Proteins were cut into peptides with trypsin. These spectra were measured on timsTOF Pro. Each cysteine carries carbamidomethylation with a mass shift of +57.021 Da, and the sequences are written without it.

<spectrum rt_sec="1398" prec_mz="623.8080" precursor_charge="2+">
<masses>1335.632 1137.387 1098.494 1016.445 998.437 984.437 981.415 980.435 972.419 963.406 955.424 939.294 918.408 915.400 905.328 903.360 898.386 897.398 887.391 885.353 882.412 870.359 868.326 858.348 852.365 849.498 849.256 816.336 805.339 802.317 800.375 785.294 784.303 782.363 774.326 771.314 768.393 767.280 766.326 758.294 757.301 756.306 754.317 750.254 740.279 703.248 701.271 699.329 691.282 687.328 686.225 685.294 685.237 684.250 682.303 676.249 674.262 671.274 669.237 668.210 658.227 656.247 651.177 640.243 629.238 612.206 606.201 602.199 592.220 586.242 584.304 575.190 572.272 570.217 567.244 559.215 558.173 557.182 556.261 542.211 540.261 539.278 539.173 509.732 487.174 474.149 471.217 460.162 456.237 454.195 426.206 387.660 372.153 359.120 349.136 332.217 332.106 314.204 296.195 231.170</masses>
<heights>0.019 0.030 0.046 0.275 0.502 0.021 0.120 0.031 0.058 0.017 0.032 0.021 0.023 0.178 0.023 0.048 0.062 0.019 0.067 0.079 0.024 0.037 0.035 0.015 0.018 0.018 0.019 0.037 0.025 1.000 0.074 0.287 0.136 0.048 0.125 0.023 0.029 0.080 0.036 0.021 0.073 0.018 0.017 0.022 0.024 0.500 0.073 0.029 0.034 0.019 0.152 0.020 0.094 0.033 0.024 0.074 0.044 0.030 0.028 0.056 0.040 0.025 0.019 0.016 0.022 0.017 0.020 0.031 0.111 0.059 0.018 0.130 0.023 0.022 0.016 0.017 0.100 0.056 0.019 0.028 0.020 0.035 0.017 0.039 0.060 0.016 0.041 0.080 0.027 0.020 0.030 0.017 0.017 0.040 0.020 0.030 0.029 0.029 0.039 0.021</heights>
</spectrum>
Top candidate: TDDQDQVITVL
Chance of being right: 99%
Modified residues: none; Chemical formula: C52H87N13O22; Mass error: -5.9 ppm; Explained intensity: 59%; Cleavages seen: 7 of 10; From protein: Methyl-accepting chemotaxis protein McpR, putative (CC_2810, Q9A4M0); Species: Caulobacter vibrioides
What each peak is: 231.170 = y2, 314.204 = y3-18, 332.106 = b3, 332.217 = y3, 359.120 = int DDQ, 460.162 = b4, 471.217 = int QDQV, 487.174 = int DQDQ, 557.182 = b5-18, 575.190 = b5, 685.237 = b6-18, 686.225 = b6-17, 703.248 = b6, 774.326 = a7, 784.303 = b7-18, 785.294 = b7-17, 802.317 = b7, 897.398 = b8-18, 915.400 = b8, 998.437 = b9-18, 1016.445 = b9, 1098.494 = b10-17